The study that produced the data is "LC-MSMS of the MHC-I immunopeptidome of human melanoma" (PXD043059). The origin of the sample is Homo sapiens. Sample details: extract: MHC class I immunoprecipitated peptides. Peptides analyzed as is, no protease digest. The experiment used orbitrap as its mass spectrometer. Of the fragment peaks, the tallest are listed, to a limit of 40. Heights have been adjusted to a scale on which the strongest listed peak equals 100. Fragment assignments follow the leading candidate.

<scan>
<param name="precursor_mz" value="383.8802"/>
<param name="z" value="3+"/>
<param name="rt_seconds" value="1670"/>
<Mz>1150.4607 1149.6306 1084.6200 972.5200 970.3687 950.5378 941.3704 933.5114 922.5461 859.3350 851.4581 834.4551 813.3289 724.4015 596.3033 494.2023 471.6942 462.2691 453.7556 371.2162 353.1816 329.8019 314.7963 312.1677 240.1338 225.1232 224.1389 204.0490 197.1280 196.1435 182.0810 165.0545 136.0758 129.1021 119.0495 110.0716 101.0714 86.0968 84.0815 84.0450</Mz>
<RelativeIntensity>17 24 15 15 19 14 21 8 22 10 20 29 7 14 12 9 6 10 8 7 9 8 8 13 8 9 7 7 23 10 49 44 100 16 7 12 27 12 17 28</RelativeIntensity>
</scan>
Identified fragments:
ion	m/z
immonium Y	136.0758
y1	182.0810
immonium Q-NH3	84.0450
a1	101.0714
prec	1149.6306
b7-H2O	851.4581
immonium K-NH3	84.0815
b8-H2O	950.5378
b6-NH3	724.4015
b5-NH3	596.3033
immonium L/I	86.0968
b2-NH3	225.1232
b3-NH3	353.1816
b2-H2O	224.1389
b6^2	371.2162
Top candidate: QLQKDKQVY
Estimated confidence: 0.90
Elemental formula: C51H84N14O16
Protein: Guanine nucleotide-binding protein G(s) subunit alpha isoforms short (GNAS, P63092)
Taxon: Homo sapiens
Measured neutral mass: 1148.619 Da
Order not fixed by the main ion series: Q1-K6, Q7-V8